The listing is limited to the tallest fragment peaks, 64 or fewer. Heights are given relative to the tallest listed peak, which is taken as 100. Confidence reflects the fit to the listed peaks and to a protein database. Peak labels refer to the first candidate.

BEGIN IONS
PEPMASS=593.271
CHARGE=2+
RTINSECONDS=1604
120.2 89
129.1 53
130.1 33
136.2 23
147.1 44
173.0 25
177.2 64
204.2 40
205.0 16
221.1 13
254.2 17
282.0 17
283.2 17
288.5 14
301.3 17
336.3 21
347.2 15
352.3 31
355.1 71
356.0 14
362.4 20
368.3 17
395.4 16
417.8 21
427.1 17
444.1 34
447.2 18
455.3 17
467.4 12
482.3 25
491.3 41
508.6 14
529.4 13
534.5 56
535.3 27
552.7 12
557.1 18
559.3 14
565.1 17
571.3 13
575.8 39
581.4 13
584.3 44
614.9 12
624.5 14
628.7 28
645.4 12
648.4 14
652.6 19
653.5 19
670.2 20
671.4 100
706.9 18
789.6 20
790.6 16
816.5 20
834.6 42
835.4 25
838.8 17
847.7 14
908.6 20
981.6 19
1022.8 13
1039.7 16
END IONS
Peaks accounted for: 120.2 [F immonium], 136.2 [Y immonium], 147.1 [y1], 177.2 [a2], 204.2 [y2], 336.3 [y6^2+], 352.3 [b3], 417.8 [y7^2+], 447.2 [y4], 491.3 [y8^2+], 534.5 [y5], 565.1 [y9^2+], 584.3 [precursor-H2O^2+], 652.6 [b5], 671.4 [y6], 816.5 [y7-H2O], 834.6 [y7], 981.6 [y8], 1039.7 [b9]
Candidate: GFFYHSNEGK
Probability: 99%
Modified residues: none
Elemental formula: C55H72N14O16
Theoretical neutral mass: 1184.5251 Da
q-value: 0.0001
Precursor neutral mass: 1184.527 Da
Order not fixed by the main ion series: N7-E8

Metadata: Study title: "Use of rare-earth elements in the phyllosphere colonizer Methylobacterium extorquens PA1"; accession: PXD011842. The sample was obtained from Methylorubrum extorquens PA1. Sample details: strain: PA1; material: bacterial cells. Protein digestion was performed with trypsin. Setup: Orbitrap Fusion, HCD. MS2 resolution: low (0.5 m/z tolerance).